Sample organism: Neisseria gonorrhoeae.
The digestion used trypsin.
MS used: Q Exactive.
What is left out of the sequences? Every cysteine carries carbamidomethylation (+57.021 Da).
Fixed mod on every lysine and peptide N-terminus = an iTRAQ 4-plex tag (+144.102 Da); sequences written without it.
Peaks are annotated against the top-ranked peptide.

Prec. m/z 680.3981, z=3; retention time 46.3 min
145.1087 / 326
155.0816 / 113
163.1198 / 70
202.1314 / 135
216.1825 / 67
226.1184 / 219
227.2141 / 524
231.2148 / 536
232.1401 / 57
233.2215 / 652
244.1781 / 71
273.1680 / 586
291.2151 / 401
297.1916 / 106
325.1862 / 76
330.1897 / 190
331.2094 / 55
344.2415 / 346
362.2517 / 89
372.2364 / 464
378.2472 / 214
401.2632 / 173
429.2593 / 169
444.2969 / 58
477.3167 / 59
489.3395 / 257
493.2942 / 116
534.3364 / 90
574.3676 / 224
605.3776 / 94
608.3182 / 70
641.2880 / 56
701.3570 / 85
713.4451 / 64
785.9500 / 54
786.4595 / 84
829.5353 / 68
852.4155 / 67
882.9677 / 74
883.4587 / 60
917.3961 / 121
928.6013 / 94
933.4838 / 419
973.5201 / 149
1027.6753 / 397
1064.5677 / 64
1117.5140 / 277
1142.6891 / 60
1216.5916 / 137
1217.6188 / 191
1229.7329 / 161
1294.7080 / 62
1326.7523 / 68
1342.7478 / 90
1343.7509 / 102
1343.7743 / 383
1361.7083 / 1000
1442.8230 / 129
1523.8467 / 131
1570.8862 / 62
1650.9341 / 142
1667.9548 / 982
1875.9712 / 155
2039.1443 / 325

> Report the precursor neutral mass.
It is 2038.172 Da, since (m/z − 1.00728) × 3 gives that value.

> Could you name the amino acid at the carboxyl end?
K, that is, lysine.

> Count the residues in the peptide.
Residue count: 18.

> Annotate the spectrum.
* 145.1087 = tag ion
* 202.1314 = b1
* 226.1184 = internal PGA
* 273.1680 = b2
* 291.2151 = y1
* 325.1862 = internal AVPG
* 344.2415 = a3
* 372.2364 = b3
* 477.3167 = y3
* 574.3676 = y4
* 713.4451 = y5-NH3
* 785.9500 = y14 2+
* 829.5353 = y6
* 928.6013 = y7
* 1027.6753 = y8
* 1142.6891 = y9
* 1229.7329 = y10
* 1326.7523 = y11-NH3
* 1343.7743 = y11
* 1570.8862 = y14
* 1650.9341 = y15-NH3
* 1667.9548 = y15

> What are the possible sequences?
GAVPGAVNSDVVVRPSVK, probability 0.98
Probable co-eluting peptide: ANVPLDDMAK (2+), giving b2 330.1897, y2 362.2517, b3 429.2593, y3 493.2942, y4 608.3182, y7 933.4838